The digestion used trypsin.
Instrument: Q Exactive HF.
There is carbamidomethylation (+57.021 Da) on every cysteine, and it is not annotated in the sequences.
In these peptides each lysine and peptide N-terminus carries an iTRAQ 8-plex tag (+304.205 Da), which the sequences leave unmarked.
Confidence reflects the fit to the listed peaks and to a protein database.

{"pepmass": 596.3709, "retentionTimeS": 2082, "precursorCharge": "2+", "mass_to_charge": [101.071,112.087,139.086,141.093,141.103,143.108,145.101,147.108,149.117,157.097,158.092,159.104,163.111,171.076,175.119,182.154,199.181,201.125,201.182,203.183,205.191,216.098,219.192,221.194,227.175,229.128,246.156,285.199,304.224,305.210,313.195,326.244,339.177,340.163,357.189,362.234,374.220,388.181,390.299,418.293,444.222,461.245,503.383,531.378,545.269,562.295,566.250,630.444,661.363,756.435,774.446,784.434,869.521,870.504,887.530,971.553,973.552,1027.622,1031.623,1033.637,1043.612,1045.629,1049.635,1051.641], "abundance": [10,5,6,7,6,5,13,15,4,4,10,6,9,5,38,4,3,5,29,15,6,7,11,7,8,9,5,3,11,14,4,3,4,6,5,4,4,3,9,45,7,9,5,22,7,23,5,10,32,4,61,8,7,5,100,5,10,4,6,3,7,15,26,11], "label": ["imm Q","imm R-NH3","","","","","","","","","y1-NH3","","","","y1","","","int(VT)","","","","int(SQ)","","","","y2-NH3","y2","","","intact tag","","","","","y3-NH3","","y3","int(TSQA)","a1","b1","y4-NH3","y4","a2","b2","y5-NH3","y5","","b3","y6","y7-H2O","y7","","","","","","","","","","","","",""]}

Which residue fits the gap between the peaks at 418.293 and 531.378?
A difference of 113.085 is observed; it matches leucine or isoleucine (L/I), residue mass 113.084.

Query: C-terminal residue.
Arginine, i.e. R.

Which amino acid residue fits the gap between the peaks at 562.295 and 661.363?
A gap of 99.068 fits valine (V), residue mass 99.068.

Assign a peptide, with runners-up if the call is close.
1) LLVTSQAR	secure

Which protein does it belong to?
Ubiquitin protein ligase E3 component n-recognin 4 (UBR4, A0A452FNZ8), residues 5059 to 5066; it is shared, with other genes numbering 1.